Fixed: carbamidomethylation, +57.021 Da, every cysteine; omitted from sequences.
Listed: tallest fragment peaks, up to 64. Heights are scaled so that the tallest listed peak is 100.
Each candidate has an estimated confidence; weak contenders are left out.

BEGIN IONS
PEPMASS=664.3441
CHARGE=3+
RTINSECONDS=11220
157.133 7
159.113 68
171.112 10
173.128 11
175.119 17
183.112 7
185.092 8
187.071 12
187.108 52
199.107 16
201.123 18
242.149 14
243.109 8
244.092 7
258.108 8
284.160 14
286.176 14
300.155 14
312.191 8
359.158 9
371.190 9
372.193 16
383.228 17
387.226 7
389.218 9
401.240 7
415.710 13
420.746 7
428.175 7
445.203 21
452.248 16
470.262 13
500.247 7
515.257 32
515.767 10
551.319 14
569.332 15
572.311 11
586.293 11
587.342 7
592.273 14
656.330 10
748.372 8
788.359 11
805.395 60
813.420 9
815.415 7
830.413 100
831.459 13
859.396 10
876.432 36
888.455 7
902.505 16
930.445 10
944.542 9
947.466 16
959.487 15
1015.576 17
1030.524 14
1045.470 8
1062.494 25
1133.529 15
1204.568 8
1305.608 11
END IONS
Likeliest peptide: SVVTTVVTAADAAGRFPSQN, 99%
Calculated mass: 1990.0120 Da
Bonds covered: 14 of 19
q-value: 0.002
Precursor neutral mass: 1990.010 Da
Order taken from the database: S1-V2, T5-V6, P17-N20
Fragment annotation: 445.203 = y4 | 592.273 = y5 | 748.372 = y6 | 805.395 = y7 | 876.432 = y8 | 947.466 = y9 | 1062.494 = y10 | 1133.529 = y11 | 1204.568 = y12 | 1305.608 = y13 | 187.108 = b2 | 286.176 = b3 | 387.226 = b4 | 587.342 = b6 | 243.109 = y2-H2O | 244.092 = y2-NH3 | 428.175 = y4-NH3 | 859.396 = y8-NH3 | 930.445 = y9-NH3 | 1045.470 = y10-NH3 | 470.262 = b5-H2O | 569.332 = b6-H2O | 159.113 = a2 | 173.128 = VT-CO internal | 183.112 = VT-H2O internal | 185.092 = PS internal | 187.071 = AD internal | 201.123 = VT internal | 258.108 = AAD internal | 359.158 = TAAD internal | 401.240 = VVTT internal

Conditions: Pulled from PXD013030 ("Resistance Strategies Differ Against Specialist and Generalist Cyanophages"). Conditions of this sample: organism: Synechococcus; treatment: uninfected. Digested with trypsin. For these measurements the instrument was Q Exactive and fragmentation was done by HCD.